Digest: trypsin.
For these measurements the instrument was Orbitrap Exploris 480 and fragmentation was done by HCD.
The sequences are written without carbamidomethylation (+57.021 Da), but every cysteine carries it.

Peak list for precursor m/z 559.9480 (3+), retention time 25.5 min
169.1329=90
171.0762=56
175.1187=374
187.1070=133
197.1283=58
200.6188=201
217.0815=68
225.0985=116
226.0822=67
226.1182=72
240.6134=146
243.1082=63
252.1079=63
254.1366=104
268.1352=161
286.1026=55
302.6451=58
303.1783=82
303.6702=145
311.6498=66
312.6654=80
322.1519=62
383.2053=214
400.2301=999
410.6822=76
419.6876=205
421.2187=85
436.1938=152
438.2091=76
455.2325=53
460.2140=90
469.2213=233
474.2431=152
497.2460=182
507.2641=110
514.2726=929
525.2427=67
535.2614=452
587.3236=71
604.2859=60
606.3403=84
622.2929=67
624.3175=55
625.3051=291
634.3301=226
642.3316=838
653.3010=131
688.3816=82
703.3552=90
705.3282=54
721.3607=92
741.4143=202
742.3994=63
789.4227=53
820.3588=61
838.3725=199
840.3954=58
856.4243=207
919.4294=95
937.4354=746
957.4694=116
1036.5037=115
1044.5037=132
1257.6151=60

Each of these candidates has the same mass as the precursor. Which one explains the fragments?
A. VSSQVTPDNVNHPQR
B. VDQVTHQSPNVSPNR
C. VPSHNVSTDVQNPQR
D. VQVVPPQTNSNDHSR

The answer is C.

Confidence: 99%
Matched peaks:
m/z 169.1329: a2
m/z 175.1187: y1
m/z 187.1070: internal-VS
m/z 197.1283: b2
m/z 200.6188: y3^2
m/z 217.0815: internal-TD
m/z 225.0985: internal-SH
m/z 226.1182: internal-PQ
m/z 243.1082: internal-QN
m/z 252.1079: internal-HN
m/z 268.1352: b5^2
m/z 303.1783: y2
m/z 322.1519: internal-PSH
m/z 383.2053: y3-NH3
m/z 400.2301: y3
m/z 421.2187: b4
m/z 436.1938: internal-PSHN
m/z 438.2091: internal-SHNV
m/z 460.2140: b9-H2O^2
m/z 469.2213: b9^2
m/z 497.2460: y4-NH3
m/z 507.2641: a5
m/z 514.2726: y4
m/z 535.2614: b5
m/z 622.2929: internal-PSHNVS
m/z 625.3051: y5-NH3
m/z 634.3301: b6
m/z 642.3316: y5
m/z 703.3552: b7-H2O
m/z 721.3607: b7
m/z 856.4243: y7
m/z 919.4294: b9-H2O
m/z 937.4354: b9
m/z 957.4694: y8
m/z 1036.5037: b10
m/z 1044.5037: y9
m/z 1257.6151: y11